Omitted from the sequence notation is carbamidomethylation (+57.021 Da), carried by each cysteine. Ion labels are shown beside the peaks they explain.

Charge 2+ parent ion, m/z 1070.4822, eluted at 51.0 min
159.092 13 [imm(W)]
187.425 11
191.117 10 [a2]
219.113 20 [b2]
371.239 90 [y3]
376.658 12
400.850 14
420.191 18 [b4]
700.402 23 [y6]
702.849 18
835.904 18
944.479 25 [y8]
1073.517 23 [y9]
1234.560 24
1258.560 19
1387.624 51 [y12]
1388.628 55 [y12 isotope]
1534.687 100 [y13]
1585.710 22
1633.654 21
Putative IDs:
1. AFNSWFENAEEDLTDPVR: high, 90%
Molecular formula: C95H134N24O33
Calculated monoisotopic mass: 2138.9545 Da
Backbone bonds with an ion: 8 of 17
Measured neutral mass: 2138.950 Da
Stretches of unproven order: A1-F2, N3-S4, E7-A9, E11-D12, L13-D15, P16-R18

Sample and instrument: The sample material stems from Homo sapiens. Conditions of this sample: run type: fraction series; strain: Hep3B; material: cells; health: hepatocellular carcinoma; method: Q Exactive, data-dependent LC-MS/MS; fraction: fraction 4. The spectra were recorded with HCD fragmentation.